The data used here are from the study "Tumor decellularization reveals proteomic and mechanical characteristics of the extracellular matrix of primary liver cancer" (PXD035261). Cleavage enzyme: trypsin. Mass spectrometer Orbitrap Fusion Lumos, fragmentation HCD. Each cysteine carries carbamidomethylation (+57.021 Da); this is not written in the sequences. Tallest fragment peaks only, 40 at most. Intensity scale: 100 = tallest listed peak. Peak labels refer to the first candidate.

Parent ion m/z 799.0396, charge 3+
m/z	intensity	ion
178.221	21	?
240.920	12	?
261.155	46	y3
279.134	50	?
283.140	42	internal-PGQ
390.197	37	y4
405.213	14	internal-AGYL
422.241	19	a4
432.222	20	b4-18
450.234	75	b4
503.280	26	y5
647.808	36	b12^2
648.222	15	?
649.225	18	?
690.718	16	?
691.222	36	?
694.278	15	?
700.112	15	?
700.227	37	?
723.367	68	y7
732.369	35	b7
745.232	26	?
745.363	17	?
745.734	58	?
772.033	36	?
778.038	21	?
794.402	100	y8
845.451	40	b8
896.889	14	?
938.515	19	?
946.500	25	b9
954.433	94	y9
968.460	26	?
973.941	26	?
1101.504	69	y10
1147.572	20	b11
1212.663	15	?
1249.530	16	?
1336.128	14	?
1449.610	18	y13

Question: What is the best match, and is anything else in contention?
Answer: {"KSAYPGQITSNM(ox)FCAGYLEGGK": "99%"}

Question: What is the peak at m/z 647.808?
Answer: m/z 647.808 is labelled b12^2, which refers to the first 12 residues (KSAYPGQITSNM), charge 2+.

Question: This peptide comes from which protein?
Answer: Serine protease 1 (PRSS1, P00760, Bos taurus), residues 172 to 193.